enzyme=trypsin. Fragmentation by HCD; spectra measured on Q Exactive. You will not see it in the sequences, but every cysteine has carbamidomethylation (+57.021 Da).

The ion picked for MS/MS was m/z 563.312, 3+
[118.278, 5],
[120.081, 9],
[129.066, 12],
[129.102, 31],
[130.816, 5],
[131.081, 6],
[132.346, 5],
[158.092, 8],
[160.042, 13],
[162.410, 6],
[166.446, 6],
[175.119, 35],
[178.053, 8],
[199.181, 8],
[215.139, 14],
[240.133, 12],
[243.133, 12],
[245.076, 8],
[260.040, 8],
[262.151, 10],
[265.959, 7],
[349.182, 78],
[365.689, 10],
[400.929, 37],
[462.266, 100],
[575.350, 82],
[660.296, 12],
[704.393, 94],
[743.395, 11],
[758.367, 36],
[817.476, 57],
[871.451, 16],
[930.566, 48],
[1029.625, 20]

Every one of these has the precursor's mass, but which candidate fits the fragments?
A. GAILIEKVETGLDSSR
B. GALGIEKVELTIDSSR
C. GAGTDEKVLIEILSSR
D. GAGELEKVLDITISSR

Option C.

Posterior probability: 99%
Interpreted peaks: {"y4": 462.266, "y6": 704.393, "y5": 575.350, "y3": 349.182, "y7": 817.476, "y8": 930.566, "b8": 758.367, "y1": 175.119, "y9": 1029.625, "b9": 871.451, "internal IE-CO": 215.139, "internal IE": 243.133, "b2": 129.066, "y2": 262.151, "internal DE": 245.076, "a3": 158.092}